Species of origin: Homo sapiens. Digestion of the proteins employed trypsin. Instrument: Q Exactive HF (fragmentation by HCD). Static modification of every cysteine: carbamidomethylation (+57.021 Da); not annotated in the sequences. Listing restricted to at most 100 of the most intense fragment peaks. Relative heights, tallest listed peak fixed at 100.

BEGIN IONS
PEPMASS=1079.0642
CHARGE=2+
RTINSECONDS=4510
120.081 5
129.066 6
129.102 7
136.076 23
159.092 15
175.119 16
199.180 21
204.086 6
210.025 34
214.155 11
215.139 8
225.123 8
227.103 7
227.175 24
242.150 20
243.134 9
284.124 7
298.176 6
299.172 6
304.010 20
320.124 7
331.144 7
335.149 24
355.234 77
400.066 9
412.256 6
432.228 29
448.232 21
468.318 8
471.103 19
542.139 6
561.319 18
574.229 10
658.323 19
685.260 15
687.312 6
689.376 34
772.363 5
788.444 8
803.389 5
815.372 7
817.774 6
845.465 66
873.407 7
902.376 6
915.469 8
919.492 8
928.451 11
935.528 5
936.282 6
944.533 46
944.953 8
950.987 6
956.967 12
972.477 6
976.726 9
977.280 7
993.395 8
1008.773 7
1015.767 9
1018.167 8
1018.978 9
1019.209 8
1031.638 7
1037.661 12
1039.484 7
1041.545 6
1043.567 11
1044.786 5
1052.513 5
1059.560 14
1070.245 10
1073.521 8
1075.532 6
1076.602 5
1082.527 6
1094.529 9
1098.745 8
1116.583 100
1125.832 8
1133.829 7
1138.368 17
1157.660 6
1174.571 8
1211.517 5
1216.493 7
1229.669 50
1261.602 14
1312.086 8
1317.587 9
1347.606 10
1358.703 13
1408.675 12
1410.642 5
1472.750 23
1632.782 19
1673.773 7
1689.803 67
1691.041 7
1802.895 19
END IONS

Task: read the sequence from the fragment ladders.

From precursor m/z 1079.0642 and charge 2+, the neutral mass comes to 2156.114 Da.

y series | from C-terminus | start H2O + H+ (19.018):
y1 175.119: +156.101 = R
y2 335.149: +160.030 = C(+57.02)
y3 448.232: +113.083 = L/I
y4 561.319: +113.087 = L/I
y5 689.376: +128.057 = Q
y6 788.444: +99.068 = V
y7 845.465: +57.021 = G
y8 944.533: +99.068 = V
y9 1059.560: +115.027 = D
y10 1116.583: +57.023 = G
y11 1229.669: +113.086 = L/I
y12 1358.703: +129.034 = E
y13 1472.750: +114.047 = N
y14 1632.782: +160.032 = C(+57.02)
y15 1689.803: +57.021 = G
y16 1802.895: +113.092 = L/I
From the last y ion to the intact peptide (MH+): 354.23 = unidentified residues

b series, reading in from the N-terminus, initial value a proton (1.007):
b2 227.175: +226.168 = perhaps L/I + L/I
b3 355.234: +128.059 = Q
b4 468.318: +113.084 = L/I
b? 928.451: +460.133 = unidentified residues
b? 1041.545: +113.094 = L/I

Combined: [226.168]QLGCNELGDVGVQLLCR. These steps give only the mass of each gap. I and L are not distinguished.

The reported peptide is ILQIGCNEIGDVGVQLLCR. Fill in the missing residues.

IL accounts for the 226.168 gap (calc. 226.168).
Peptide mass: 2156.108 Da (calculated).

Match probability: 0.99
Fragment annotation:
ion	m/z
y1	175.119
a2	199.180
internal-LQ-CO	214.155
internal-EI-CO	215.139
internal-EI-H2O	225.123
b2	227.175
internal-LQ	242.150
internal-EI	243.134
internal-QIG	299.172
internal-IGC	331.144
y2	335.149
b3	355.234
internal-LQIG	412.256
y3	448.232
b4	468.318
y4	561.319
y5	689.376
y6	788.444
y7	845.465
b8	928.451
y8	944.533
y17-H2O(2+)	956.967
b9	1041.545
y9	1059.560
y10	1116.583
y11	1229.669
y12	1358.703
y13	1472.750
y14	1632.782
y15	1689.803
y16	1802.895